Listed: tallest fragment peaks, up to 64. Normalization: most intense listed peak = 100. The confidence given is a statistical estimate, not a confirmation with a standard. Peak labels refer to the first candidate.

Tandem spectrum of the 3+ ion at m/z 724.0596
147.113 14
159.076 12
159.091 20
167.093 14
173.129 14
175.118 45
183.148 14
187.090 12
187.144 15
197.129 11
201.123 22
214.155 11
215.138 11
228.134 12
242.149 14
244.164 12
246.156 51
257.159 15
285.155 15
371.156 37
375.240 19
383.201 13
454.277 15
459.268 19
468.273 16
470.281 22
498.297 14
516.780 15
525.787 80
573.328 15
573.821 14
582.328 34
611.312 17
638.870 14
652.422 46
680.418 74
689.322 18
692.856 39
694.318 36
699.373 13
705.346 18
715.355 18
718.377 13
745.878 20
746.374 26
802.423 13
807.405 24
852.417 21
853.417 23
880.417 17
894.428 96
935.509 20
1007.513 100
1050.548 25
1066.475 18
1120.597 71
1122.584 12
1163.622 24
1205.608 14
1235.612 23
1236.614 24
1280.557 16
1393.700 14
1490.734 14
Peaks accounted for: y1 +R = 175.118; y2 +A = 246.156; y5 +FE(+57.02)D = 694.318; y7 +SL = 894.428; y8 +I = 1007.513; y9 +I = 1120.597; y10 +D = 1235.612; y12 +GT = 1393.700; y13 +P = 1490.734; y13^2+ = 745.878; y14^2+ +L = 802.423; b4 = 470.281; b6 +PL = 680.418; b9^2+ +PGT = 468.273; b10^2+ +D = 525.787; b11^2+ +I = 582.328; b12^2+ +I = 638.870; b9-18^2+ = 459.268; b10-18^2+ = 516.780; b11-18^2+ = 573.328; a6 = 652.422; prec-17^3+ = 718.377; int GT = 159.076; int IS-28 = 173.129; int IS = 201.123; int QK = 257.159; int PGTD = 371.156; y13^2+ iso1 = 746.374; y10 iso1 = 1236.614
Sequence: RGQKPLPGTDIISLFE(+57.02)DAR - 50%; else RGQKPLPGTDIISLFED(+57.02)AR - 20%
Same sequence; the site is what is uncertain.

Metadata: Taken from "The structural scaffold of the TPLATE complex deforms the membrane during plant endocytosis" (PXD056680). Species sampled: Arabidopsis thaliana. Digestion enzyme: trypsin.